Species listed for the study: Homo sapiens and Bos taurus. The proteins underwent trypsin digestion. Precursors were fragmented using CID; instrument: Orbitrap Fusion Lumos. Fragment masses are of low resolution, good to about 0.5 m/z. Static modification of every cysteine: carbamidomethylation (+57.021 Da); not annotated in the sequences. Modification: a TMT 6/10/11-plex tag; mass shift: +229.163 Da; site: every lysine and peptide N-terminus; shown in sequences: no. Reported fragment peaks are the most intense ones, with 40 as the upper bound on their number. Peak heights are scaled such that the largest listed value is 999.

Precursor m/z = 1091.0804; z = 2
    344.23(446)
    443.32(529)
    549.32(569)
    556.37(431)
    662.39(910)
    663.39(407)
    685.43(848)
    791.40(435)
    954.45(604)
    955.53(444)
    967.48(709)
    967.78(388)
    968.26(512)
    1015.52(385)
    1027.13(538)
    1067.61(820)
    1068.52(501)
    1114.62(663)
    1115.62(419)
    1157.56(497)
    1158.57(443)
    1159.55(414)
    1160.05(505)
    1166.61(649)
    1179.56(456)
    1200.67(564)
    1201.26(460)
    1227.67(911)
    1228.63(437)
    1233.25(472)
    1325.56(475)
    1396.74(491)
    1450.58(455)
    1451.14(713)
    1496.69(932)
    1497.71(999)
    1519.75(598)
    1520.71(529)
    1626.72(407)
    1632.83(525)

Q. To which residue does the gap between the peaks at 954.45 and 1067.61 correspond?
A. Taking the difference yields 113.16, in agreement with leucine or isoleucine (L/I), residue mass 113.08.

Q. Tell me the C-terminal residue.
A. Arginine (R)

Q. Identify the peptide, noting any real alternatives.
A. NVLEGSWVLYELPNYR (prob. 0.99)

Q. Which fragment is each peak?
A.
- 549.32: y4
- 662.39: y5
- 791.40: y6
- 954.45: y7
- 1067.61: y8
- 1166.61: y9
- 1496.69: y12
- 344.23: b1
- 443.32: b2
- 556.37: b3
- 685.43: b4
- 1015.52: b7
- 1114.62: b8
- 1227.67: b9
- 1519.75: b11
- 1632.83: b12
- 663.39: y5+i
- 955.53: y7+i
- 1068.52: y8+i
- 1115.62: b8+i
- 1228.63: b9+i
- 1497.71: y12+i
- 1520.71: b11+i

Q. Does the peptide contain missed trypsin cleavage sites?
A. No, none.

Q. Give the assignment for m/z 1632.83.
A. What appears at m/z 1632.83 is b12, namely the first 12 residues (NVLEGSWVLYEL), charge 1+.

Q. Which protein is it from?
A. Gamma-crystallin D (CRYGD, P08209, Bos taurus), residues 125 to 140.

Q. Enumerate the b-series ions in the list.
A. b1, b2, b3, b4, b7, b8, b9, b11 and b12.